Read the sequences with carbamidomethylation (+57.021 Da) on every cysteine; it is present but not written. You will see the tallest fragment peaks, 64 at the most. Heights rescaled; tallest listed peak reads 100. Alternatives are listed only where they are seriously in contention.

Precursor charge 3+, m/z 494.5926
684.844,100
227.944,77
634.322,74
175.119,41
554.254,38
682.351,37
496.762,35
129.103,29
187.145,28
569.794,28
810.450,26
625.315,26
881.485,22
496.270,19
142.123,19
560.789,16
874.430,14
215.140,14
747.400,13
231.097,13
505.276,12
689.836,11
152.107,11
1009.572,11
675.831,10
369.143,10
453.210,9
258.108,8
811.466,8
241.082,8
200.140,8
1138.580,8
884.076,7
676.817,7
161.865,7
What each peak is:
y1: 175.12
a2: 187.15
int AK: 200.14
b2: 215.14
int TE: 231.10
int EQ: 258.11
y3: 453.21
y8-18(2+): 496.27
y8-17(2+): 496.76
y8(2+): 505.28
y4: 554.25
y9-18(2+): 560.79
y9(2+): 569.79
y10-18(2+): 625.32
y10(2+): 634.32
y11-18(2+): 675.83
y5: 682.35
y11(2+): 684.84
y6: 810.45
y7: 881.49
y9: 1138.58
Candidate peptides:
  LTEEQAKKTYDR, 0.99
PTMs: none | Chemical formula: C63H104N18O23 | Precursor error: +2.6 ppm | Observed mass: 1480.756 Da | Stretches of unproven order: Y10-D11

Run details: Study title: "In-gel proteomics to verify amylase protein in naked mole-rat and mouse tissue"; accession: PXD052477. The study covers Mus musculus and Heterocephalus glaber. Experimental condition: extract: in-gel tryptic digest. Cleavage enzyme: trypsin. MS2 spectra: HCD, acquired on Orbitrap Exploris 480.